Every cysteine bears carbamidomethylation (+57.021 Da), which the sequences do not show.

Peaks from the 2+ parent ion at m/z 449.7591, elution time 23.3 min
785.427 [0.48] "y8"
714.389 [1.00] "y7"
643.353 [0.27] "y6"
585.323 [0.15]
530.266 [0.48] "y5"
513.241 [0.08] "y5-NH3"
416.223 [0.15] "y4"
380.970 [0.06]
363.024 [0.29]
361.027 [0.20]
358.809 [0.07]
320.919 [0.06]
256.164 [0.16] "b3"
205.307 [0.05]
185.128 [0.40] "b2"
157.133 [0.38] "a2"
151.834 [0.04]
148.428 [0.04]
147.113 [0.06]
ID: LAALNSGPR (confidence 0.99)
Modified residues: none
Elemental formula: C38H67N13O12
Calculated monoisotopic mass: 897.5032 Da
Precursor error: +0.5 ppm
Explained intensity: 77%
Backbone bonds with an ion: 5 of 8
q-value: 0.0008

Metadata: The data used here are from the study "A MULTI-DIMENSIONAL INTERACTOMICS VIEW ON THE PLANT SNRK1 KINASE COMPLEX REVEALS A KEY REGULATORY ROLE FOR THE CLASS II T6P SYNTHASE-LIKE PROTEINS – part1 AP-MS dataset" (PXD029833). The sample under study is from Arabidopsis thaliana. Enzyme: trypsin.